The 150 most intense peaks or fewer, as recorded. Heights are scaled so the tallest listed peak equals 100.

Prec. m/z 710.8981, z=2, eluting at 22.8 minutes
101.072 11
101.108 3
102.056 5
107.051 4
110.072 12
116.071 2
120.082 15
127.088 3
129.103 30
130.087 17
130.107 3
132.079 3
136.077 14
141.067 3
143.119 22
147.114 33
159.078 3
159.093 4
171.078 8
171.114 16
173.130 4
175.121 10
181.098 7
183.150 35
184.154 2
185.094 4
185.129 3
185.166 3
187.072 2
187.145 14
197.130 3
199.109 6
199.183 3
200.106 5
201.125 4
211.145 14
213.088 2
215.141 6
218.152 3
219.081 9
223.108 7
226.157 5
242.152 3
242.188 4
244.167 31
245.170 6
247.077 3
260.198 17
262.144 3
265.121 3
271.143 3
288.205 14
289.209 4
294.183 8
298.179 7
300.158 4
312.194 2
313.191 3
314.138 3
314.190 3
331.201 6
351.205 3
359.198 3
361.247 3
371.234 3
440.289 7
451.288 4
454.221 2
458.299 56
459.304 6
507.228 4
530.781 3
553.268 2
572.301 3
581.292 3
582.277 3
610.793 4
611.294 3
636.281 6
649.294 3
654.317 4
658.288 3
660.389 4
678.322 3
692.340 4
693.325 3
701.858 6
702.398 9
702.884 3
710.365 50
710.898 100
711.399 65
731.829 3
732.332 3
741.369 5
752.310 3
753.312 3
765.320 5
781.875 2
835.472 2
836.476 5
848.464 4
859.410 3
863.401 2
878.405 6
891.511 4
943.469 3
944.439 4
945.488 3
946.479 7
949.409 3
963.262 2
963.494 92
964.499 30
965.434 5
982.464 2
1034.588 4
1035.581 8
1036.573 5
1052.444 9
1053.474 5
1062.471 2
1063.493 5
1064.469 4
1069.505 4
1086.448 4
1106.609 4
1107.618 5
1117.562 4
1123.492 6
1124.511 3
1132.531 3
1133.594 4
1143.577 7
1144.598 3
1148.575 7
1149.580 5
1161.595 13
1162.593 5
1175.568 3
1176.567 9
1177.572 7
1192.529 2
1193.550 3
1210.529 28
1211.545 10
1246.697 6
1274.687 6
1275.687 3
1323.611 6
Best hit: RLLYNSTDPTLK [good, 90%]
PTMs: none; Source protein: Myosin IG (MYO1G, F7AMC4); Location: 594-605; Organism: Equus caballus; Measured neutral mass: 1419.782 Da
Identified fragments:
- 147.11: y1 +K
- 260.20: y2 +L
- 361.25: y3 +T
- 458.30: y4 +P
- 660.39: b5
- 848.46: b7 +ST
- 963.49: b8 +D
- 530.78: b9 2+ +P
- 1161.60: b10 +T
- 1274.69: b11 +L
- 129.10: y1-H2O
- 130.09: y1-NH3
- 242.19: y2-H2O
- 440.29: y4-H2O
- 1133.59: y10-H2O
- 945.49: b8-H2O
- 946.48: b8-NH3
- 1143.58: b10-H2O
- 572.30: b10-H2O 2+
- 710.90: parent 2+
- 294.18: PTL-H2O internal
- 312.19: PTL internal
- 314.14: TDP internal
- 101.11: imm K
- 136.08: imm Y
- 130.11: y1-H2O isotope
- 459.30: y4 isotope
- 711.40: parent 2+ isotope
- 964.50: b8 isotope
- 1162.59: b10 isotope
- 1275.69: b11 isotope

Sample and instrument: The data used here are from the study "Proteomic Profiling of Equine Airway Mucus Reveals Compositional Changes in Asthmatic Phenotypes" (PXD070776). The sample was taken from Equus caballus. Sample conditions: material: airway mucus from bronchoalveolar lavage fluid; extract: Alcian Blue precipitated mucus pellet, FASP tryptic digest. Proteolysis: trypsin. Fragmentation was carried out by HCD, with Q Exactive HF as the instrument.